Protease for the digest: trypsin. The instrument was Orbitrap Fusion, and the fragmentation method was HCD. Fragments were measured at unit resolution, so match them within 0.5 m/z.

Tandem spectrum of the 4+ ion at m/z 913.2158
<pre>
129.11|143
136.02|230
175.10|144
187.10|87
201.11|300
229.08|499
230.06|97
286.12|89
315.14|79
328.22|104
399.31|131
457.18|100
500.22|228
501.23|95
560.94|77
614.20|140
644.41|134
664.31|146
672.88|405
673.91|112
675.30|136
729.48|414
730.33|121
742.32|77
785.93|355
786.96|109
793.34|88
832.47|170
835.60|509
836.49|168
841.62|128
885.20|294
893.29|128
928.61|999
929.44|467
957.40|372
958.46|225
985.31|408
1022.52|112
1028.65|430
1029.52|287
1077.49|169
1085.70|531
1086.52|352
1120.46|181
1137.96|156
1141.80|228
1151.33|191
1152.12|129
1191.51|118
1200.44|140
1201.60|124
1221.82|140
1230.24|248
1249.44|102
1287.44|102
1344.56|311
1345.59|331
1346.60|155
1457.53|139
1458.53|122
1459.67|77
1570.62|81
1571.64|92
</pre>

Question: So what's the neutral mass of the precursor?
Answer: The expression (m/z − 1.00728) × 4 evaluates to 3648.834 Da.

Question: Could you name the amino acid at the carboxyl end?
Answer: Arginine, symbol R.

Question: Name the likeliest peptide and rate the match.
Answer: VEVETGKDVYAGTMNSISVVLIGSGGESQKNPLDR
Est. probability: 0.99

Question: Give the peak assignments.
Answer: 136.02 = imm. Y | 175.10 = y1 | 201.11 = a2 | 229.08 = b2 | 328.22 = b3 | 457.18 = b4 | 500.22 = y4 | 501.23 = y4 13C | 560.94 = b10 2+ | 614.20 = y5 | 644.41 = y12 2+ | 672.88 = y13 2+ | 675.30 = b13 2+ | 729.48 = y14 2+ | 742.32 = y6 | 785.93 = y15 2+ | 835.60 = y16 2+ | 841.62 = b16 2+ | 885.20 = y17 2+ | 928.61 = y18 2+ | 957.40 = y8 or b9 | 985.31 = y19 2+ | 1028.65 = y20 2+ | 1085.70 = y21 2+ | 1086.52 = y9 | 1120.46 = b10 | 1151.33 = y22 2+ | 1191.51 = b11 | 1200.44 = y11 | 1230.24 = y24 2+ | 1287.44 = y12 | 1344.56 = y13 | 1457.53 = y14 | 1458.53 = y14 13C | 1570.62 = y15 | 1571.64 = y15 13C

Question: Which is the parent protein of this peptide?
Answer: Arachidonate 12-lipoxygenase, 12R type S homeolog (alox12b.S, Q5FWK8), residues 6 to 40 (shared; other genes: 1).